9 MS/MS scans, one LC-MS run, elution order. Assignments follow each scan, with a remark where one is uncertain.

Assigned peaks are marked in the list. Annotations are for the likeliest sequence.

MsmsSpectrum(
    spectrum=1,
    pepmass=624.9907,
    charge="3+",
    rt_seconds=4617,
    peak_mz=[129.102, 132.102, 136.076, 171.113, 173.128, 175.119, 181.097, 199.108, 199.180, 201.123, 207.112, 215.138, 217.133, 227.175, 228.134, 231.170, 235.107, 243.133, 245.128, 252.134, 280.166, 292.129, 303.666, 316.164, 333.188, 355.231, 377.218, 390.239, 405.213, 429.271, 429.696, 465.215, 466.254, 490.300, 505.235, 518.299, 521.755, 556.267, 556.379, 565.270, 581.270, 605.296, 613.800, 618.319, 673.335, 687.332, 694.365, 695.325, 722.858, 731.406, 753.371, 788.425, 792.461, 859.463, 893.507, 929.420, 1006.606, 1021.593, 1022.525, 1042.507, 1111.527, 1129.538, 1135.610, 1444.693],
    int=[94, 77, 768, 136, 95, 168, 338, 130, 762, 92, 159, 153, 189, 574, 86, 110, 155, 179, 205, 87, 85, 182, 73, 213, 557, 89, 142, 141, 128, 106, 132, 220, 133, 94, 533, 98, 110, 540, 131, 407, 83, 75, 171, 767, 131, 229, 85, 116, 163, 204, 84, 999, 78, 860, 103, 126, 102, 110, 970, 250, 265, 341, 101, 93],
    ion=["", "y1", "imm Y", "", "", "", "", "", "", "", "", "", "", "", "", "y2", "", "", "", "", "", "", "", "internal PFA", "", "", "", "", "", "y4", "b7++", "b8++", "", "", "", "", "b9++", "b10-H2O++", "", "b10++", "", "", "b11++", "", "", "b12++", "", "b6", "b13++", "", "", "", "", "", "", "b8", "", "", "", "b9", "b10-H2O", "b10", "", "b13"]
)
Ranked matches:
* TANRHDYALSPFAPTVL | secure, 99%
Monoisotopic mass: 1871.9530 Da
Precursor error: -1.5 ppm

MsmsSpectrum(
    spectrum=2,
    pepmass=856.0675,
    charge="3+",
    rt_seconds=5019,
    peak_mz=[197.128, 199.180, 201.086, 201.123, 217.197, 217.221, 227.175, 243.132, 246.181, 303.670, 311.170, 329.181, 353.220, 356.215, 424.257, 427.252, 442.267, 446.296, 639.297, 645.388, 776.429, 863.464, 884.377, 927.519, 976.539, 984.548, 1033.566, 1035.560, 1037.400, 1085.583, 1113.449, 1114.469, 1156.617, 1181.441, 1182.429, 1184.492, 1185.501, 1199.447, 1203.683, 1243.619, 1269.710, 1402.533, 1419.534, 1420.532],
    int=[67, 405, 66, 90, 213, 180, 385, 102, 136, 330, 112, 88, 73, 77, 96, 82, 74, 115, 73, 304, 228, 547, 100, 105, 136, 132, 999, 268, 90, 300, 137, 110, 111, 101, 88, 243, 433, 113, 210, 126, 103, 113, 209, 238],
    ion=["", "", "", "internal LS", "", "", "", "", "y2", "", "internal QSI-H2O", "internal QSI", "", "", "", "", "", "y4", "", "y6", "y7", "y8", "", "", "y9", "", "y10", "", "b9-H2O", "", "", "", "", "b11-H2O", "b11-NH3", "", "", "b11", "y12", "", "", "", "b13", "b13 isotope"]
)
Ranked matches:
* EDESHNNQTSGYGIGLSMAQSIVK as its M+1 isotope | probable, 90%
Monoisotopic mass: 2564.1813 Da

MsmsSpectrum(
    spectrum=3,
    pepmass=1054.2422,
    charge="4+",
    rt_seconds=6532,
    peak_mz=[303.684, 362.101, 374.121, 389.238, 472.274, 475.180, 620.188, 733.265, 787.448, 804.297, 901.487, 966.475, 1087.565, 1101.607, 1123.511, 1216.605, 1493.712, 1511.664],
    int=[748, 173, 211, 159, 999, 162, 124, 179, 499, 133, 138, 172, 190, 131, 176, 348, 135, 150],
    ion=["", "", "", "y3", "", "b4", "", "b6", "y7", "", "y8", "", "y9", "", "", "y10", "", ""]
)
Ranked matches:
* LDMDEEIAYIKEQM(ox)GDNSAIAQEEEKEWNPTTVELK as its M+1 isotope | uncertain, 50%
* LDMDEEIAYIKEQM(ox)GDN(deam)SAIAQEEEKEWNPTTVELK | outside chance, 5%

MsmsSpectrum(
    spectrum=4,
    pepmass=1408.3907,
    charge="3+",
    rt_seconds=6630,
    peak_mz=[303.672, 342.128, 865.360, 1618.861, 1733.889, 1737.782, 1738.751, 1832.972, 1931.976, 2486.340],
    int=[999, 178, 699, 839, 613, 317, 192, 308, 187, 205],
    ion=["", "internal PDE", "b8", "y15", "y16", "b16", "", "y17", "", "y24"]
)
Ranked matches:
* SHPDEVEAPEGITFEVPTATAIVVN(deam)GINKEVVGQTAAYIR | uncertain, 50%

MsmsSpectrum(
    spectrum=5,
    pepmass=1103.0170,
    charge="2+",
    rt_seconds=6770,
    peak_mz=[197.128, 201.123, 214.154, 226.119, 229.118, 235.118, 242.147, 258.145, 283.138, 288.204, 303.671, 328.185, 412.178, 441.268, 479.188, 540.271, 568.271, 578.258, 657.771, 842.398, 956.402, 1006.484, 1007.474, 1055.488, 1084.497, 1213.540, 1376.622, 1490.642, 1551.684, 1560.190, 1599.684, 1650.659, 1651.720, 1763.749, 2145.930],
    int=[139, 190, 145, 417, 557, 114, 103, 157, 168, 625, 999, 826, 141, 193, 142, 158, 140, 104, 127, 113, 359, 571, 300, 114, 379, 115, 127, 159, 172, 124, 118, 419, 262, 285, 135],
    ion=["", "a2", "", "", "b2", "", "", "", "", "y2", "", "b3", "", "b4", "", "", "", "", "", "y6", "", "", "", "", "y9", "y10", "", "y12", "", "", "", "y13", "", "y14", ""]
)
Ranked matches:
* DLVIIC(cam)NYEGNAYFEDLR as its M+1 isotope | secure, 99%
Monoisotopic mass: 2203.0256 Da

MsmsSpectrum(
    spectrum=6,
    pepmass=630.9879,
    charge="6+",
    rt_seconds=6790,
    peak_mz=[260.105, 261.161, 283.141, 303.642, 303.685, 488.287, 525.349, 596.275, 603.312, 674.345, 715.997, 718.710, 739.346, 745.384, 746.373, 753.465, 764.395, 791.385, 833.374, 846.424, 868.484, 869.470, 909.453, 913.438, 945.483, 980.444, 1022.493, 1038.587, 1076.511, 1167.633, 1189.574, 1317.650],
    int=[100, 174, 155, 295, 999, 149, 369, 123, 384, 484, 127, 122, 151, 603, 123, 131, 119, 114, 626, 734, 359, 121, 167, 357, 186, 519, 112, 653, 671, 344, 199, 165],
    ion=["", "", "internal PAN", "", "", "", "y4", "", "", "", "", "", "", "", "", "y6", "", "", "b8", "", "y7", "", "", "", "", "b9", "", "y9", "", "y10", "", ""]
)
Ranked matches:
* AM(ox)VETGIDFLAAGIGNIHGPYPANWEGLDLDHLKK as its M+2 isotope | uncertain, 50%
* AM(ox)VETGIDFLAAGIGN(deam)IHGPYPANWEGLDLDHLKK as its M+1 isotope | outside chance, 5%

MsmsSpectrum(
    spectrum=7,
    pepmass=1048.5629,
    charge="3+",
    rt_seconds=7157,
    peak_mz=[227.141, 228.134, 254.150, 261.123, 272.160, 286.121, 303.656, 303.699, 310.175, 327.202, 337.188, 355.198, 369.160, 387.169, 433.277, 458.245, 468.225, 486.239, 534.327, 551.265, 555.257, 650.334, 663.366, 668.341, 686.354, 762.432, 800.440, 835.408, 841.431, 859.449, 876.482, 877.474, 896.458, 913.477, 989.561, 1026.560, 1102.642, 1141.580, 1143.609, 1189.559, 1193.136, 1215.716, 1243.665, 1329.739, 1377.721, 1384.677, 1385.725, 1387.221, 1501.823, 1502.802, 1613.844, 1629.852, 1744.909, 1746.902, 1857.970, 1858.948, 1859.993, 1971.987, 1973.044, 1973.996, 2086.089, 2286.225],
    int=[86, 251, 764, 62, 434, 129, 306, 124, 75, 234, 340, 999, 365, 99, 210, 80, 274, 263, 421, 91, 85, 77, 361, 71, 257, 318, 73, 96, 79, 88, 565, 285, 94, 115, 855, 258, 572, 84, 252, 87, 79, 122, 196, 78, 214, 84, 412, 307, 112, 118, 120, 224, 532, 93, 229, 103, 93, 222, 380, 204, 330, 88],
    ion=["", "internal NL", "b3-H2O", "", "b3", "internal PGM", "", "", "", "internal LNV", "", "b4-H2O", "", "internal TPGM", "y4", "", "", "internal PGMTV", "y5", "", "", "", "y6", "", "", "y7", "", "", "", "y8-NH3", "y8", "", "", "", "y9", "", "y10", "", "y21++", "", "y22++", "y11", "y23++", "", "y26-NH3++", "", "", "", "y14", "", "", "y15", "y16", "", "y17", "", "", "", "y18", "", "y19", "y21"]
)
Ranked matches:
* GLTTPGMTVSLLN(deam)IDQDGNLLLNVETGTKK | uncertain, 60%
* GLTTPGMTVSLLNIDQDGNLLLNVETGTKK as its M+1 isotope | outside chance, 10%
* GLTTPGMTVSLLNIDQDGN(deam)LLLNVETGTKK | outside chance, 5%

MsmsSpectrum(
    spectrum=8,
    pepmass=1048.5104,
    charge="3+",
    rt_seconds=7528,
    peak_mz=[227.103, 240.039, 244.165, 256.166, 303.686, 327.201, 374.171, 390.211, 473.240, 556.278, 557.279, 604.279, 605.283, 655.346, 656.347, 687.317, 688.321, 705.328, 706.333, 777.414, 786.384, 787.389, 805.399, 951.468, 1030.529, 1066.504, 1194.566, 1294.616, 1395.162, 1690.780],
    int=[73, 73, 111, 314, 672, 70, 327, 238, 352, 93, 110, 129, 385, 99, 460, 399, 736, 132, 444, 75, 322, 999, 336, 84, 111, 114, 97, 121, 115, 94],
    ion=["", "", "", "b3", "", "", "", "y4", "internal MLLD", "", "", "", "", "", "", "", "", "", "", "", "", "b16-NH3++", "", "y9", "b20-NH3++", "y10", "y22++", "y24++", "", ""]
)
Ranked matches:
* GVVVAETVEQAVEAAHEMLLDNKFGDSGAR as its M+1 isotope | outside chance, 30%

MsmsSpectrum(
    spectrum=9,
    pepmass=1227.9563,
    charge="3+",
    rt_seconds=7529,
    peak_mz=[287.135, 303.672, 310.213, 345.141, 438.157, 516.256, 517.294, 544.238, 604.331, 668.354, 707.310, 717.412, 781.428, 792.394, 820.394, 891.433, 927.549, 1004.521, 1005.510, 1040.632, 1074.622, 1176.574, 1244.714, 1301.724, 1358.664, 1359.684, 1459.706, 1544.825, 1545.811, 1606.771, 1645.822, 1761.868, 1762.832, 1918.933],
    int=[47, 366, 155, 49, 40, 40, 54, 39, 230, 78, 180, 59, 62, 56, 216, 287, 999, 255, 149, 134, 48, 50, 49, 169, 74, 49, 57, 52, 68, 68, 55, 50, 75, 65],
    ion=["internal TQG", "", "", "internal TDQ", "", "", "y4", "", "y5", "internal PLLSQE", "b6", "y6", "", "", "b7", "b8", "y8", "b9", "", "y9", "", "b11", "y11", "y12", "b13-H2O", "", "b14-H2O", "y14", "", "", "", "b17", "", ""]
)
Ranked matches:
* ATSFHYIAIGDSLTQGVGDTTDQGGFIPLLSQELK as its M+2 isotope | probable, 85%
Monoisotopic mass: 3678.8417 Da

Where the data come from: The material is from Streptococcus mutans serotype C. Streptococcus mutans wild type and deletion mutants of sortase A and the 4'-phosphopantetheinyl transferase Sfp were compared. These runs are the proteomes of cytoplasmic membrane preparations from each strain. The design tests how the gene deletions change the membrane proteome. Sample conditions: material: cytoplasmic membrane; medium: Terleckyj defined medium; genotype: wild type. Enzyme: trypsin. The spectra were recorded on Q Exactive HF.